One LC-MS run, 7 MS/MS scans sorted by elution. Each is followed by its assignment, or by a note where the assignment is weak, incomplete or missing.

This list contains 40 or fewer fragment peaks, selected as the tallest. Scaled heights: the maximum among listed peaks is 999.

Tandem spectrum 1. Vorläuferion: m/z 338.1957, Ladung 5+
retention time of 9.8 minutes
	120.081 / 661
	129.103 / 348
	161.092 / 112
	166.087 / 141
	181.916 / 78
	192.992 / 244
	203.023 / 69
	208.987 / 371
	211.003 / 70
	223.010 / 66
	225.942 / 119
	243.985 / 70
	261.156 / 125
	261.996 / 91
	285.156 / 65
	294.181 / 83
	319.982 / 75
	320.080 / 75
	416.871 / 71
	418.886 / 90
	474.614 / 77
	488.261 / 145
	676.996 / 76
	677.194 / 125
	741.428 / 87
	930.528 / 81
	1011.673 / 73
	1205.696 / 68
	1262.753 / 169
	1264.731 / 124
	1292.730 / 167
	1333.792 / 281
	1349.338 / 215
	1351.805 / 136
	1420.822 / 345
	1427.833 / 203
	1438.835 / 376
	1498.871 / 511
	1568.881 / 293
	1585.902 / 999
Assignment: TSAGRKSRGLGKGHKF, 0.90
Chemical formula: C72H123N27O20
Bonds covered: 6 of 15
Measured neutral mass: 1685.942 Da
Residues whose order the peaks leave open: G4-K12, G13-H14
Fragment annotation:
1585.902: y15
120.081: immonium F
1498.871: y14
1568.881: y15-NH3
1427.833: y13
488.261: y4
166.087: y1
161.092: a2
741.428: y14-NH3^2+
294.181: y2

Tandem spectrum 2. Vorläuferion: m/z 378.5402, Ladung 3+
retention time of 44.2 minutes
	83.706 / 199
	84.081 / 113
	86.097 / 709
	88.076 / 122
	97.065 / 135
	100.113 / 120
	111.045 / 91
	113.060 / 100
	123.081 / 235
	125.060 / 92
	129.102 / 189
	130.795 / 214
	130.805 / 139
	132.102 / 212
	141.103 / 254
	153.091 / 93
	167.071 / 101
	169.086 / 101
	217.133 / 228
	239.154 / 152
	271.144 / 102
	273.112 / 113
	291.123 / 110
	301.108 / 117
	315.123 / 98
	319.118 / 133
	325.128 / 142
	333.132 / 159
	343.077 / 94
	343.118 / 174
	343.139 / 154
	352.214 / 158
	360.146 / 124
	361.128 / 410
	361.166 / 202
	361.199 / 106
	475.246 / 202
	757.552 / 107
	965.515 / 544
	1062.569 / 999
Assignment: no reliable match
Measured neutral mass: 1132.599 Da

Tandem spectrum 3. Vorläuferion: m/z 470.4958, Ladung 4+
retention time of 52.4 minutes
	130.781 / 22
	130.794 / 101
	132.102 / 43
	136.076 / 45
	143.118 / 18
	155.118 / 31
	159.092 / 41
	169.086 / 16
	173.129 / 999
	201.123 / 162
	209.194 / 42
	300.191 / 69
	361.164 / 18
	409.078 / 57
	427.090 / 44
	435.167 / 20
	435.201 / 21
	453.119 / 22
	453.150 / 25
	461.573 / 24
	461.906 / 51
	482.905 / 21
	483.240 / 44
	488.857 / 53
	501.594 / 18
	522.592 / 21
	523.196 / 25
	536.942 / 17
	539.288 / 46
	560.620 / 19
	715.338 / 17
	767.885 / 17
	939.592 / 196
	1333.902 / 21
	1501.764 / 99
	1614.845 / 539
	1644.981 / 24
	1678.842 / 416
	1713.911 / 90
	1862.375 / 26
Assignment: unassigned
Measured neutral mass: 1877.954 Da

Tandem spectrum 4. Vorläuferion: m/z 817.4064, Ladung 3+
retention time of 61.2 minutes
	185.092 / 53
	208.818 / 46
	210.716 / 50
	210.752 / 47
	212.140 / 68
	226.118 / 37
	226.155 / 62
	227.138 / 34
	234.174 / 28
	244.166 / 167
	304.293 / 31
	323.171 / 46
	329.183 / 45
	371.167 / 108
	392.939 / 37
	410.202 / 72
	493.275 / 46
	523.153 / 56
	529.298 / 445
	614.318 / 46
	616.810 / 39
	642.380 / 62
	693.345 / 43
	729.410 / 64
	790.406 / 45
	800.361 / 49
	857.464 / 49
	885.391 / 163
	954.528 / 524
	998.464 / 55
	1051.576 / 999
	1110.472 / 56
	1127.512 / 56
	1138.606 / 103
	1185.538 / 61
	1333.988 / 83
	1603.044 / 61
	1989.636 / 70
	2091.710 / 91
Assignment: TGLGPDTQDLEGQSPPQSLPSTPK, 0.99
Chemical formula: C104H168N28O40
Bonds covered: 12 of 23
Measured neutral mass: 2449.197 Da
Residues whose order the peaks leave open: T1-G4, P5-D9, G12-Q13, P20-T22, P23-K24
Fragment annotation:
1051.576: y10
954.528: y9
529.298: y5
244.166: y2
885.391: b9
1138.606: y11
410.202: internal QSPP
729.410: y7
642.380: y6
226.155: y2-H2O
1127.512: b11
998.464: b10
185.092: internal SP
857.464: y8
323.171: internal PPQ
329.183: b4
226.118: internal PQ
227.138: y2-NH3

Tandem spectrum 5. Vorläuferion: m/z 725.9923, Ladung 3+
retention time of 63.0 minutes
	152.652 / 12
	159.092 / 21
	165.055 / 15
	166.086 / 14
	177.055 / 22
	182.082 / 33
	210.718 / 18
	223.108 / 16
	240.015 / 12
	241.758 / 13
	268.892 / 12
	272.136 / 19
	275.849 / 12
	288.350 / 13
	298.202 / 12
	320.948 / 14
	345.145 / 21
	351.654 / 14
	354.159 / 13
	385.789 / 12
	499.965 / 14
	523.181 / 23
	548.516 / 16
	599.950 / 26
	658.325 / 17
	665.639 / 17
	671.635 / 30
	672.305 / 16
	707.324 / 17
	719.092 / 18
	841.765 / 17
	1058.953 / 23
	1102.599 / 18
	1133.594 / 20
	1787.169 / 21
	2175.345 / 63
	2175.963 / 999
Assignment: RDYYRQYNRDWQSYY, 0.90
Chemical formula: C99H130N28O29
Bonds covered: 4 of 14
Measured neutral mass: 2174.955 Da
Residues whose order the peaks leave open: R1-D2, Y3-R9, D10-S13
Fragment annotation:
2175.963: parent
182.082: y1
159.092: immonium W
345.145: y2
272.136: b2
658.325: b9^2+
707.324: b10-NH3^2+

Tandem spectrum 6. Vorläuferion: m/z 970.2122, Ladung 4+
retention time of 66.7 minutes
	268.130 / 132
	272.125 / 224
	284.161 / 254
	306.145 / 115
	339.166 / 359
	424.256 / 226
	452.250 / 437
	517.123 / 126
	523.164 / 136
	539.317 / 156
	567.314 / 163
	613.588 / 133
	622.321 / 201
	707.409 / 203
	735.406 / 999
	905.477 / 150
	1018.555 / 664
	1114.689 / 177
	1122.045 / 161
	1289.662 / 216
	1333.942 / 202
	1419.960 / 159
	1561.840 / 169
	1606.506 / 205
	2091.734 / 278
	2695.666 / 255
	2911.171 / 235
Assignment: not identified
Measured neutral mass: 3876.820 Da

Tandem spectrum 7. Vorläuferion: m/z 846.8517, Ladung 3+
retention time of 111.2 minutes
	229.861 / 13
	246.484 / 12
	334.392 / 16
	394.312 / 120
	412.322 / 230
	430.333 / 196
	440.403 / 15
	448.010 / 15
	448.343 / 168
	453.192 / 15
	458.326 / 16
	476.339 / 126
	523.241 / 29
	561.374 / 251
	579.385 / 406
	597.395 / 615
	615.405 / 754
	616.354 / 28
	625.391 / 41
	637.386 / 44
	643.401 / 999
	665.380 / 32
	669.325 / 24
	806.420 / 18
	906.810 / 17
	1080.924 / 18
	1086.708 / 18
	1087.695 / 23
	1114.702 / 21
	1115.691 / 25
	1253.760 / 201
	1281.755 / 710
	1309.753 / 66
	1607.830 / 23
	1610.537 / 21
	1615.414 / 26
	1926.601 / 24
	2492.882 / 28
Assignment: no reliable match
Measured neutral mass: 2537.533 Da

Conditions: Biological source: Homo sapiens. Sample conditions: material: leukemic blasts; clinical group: acute myeloid leukemia; extract: MHC class I peptides. Digestion protocol: none (no protease). Analysis was carried out on Q Exactive HF.